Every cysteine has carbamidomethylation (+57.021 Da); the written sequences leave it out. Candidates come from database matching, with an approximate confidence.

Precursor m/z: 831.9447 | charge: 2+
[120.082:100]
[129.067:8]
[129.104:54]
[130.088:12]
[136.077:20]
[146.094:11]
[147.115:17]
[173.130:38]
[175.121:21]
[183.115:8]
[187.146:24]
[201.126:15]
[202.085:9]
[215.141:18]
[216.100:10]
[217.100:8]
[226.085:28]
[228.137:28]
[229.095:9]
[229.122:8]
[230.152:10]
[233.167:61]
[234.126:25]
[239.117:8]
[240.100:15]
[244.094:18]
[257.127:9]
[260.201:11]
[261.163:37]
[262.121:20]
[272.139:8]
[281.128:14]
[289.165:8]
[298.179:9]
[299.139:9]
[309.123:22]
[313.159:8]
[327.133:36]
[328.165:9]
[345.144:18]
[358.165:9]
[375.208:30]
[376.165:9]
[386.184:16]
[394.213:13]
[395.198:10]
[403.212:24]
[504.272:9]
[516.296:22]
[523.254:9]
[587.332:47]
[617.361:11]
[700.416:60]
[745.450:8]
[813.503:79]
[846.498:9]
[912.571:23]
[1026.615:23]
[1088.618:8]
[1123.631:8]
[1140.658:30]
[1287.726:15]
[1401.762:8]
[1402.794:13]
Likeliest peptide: FLNFNNVILAINNR at M+1 - medium; alternatively FLN(+0.98)FNNVILAINNR - very low
A deamidated peptide is hard to tell from a heavier isotope of the unmodified one.
Neutral mass: 1661.875 Da (M+1 peak)
What each peak is for the leading candidate: imm(F) at 120.082 | y7 at 813.503 | a2 at 233.167 | y6 at 700.416 | y5 at 587.332 | b2 at 261.163 | y10 at 1140.658 | b3 at 375.208 | internal-LN at 228.137 | internal-NF-CO at 234.126 | y3 at 403.212 | y8 at 912.571 | y9 at 1026.615 | y4 at 516.296 | y1 at 175.121 | internal-NF at 262.121 | y3-NH3 at 386.184 | y11 at 1287.726 | internal-NFN at 376.165 | internal-NN at 229.095 | b4-H2O at 504.272 | internal-NNV at 328.165 | y2-NH3 at 272.139 | y12 at 1401.762 | y2 at 289.165 | y10-NH3 at 1123.631

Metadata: The sample originates from Borreliella burgdorferi. Recorded for this sample: strain: B31; time: stationary phase; method: Q Exactive.